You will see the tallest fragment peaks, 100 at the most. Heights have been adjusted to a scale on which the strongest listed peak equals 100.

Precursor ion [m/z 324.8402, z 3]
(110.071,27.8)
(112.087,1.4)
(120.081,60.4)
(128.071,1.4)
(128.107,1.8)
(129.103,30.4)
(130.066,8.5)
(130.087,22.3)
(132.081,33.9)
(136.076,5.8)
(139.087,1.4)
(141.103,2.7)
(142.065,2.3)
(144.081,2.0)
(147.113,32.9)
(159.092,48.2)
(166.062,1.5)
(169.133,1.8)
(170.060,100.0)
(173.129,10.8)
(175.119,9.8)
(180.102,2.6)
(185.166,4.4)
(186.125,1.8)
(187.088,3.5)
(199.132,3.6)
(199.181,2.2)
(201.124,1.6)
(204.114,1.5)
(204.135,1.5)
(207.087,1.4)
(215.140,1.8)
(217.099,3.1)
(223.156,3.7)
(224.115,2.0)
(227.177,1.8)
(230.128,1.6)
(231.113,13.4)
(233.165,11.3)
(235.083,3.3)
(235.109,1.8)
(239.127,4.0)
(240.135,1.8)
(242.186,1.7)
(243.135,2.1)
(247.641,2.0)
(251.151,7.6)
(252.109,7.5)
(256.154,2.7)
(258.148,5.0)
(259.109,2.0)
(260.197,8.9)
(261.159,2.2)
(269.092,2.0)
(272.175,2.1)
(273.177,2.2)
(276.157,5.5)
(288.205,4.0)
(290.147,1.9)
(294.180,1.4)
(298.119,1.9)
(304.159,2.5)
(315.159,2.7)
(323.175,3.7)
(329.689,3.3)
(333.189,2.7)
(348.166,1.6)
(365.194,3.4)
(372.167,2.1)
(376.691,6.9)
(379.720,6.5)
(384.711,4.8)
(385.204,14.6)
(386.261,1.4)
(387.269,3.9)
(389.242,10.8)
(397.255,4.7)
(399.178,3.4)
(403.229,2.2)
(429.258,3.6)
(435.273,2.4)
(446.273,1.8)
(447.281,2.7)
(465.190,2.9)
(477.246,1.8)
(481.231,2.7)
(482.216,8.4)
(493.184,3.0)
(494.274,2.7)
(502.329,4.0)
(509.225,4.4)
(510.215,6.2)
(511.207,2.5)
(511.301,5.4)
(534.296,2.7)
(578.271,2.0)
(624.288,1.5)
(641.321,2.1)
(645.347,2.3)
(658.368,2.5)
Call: WQFNHLK [confident, 99%]
Molecular formula: C47H65N13O10 | Theoretical neutral mass: 971.4977 Da | Error: +1.1 ppm | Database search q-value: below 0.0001 | Source protein: leucine--tRNA ligase (A0A8R2M102)
Peak assignments: 110.071 [immonium H] | 120.081 [immonium F] | 129.103 [y1-H2O] | 130.087 [y1-NH3] | 147.113 [y1] | 159.092 [immonium W] | 199.132 [y3 2+] | 242.186 [y2-H2O] | 247.641 [y4-NH3 2+] | 256.154 [y4 2+] | 260.197 [y2] | 298.119 [b2-NH3] | 329.689 [y5 2+] | 365.194 [int NHL] | 385.204 [y6-NH3 2+] | 397.255 [y3] | 399.178 [int FNH] | 494.274 [y4-NH3] | 511.301 [y4] | 658.368 [y5]

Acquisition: The specimen is from Bombyx mori. The sample: material: whole animal; time: pupa, day 3 post-pupation; stage: pupa. Digest: trypsin. MS instrument: Orbitrap Exploris 480 | fragmentation: HCD.